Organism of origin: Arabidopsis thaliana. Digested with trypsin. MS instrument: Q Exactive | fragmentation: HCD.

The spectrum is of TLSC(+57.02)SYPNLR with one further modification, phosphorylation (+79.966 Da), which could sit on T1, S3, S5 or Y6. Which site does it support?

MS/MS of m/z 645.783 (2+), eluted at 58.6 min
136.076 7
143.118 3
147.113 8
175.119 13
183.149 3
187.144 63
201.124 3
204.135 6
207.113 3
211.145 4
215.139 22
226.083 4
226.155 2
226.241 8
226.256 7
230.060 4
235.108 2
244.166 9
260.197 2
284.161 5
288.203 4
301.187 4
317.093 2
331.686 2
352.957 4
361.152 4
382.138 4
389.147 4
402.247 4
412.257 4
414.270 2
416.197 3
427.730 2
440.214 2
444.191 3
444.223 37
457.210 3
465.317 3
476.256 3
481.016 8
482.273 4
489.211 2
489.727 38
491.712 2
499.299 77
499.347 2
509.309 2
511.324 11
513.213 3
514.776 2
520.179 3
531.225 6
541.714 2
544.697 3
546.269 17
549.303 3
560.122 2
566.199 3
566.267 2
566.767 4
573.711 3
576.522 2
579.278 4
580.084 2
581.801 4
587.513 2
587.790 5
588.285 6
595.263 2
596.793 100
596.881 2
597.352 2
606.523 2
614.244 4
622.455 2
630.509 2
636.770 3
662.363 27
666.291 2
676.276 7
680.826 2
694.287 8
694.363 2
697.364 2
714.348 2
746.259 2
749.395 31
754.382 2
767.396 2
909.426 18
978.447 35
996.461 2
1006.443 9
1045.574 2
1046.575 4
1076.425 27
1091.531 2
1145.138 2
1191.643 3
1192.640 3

The site is S3, that is, TLS(+79.97)C(+57.02)SYPNLR. Agreement with b2 at 215.139, y9(2+) at 595.263 and y8 at 1076.425 is found for S3 but not for T1. Compatible with b3 at 382.138, y6 at 749.395 and y7 at 909.426: S3. Not compatible: S5. The observation of y5 at 662.363, y6 at 749.395 and y7 at 909.426 is consistent with S3 and inconsistent with Y6.

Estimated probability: 0.99
Matched peaks: 136.076 -> imm(Y), 175.119 -> y1, 187.144 -> a2, 215.139 -> b2, 284.161 -> b3-H3PO4, 288.203 -> y2, 331.686 -> y5(2+), 382.138 -> b3, 402.247 -> y3, 444.191 -> b4-H3PO4, 482.273 -> y4-NH3, 489.727 -> y8-H3PO4(2+), 499.299 -> y4, 531.225 -> b5-H3PO4, 546.269 -> y9-H3PO4(2+), 595.263 -> y9(2+), 596.793 -> p-H3PO4(2+), 636.770 -> p-H2O(2+), 662.363 -> y5, 694.287 -> b6-H3PO4, 749.395 -> y6, 909.426 -> y7, 978.447 -> y8-H3PO4, 1076.425 -> y8, 1091.531 -> y9-H3PO4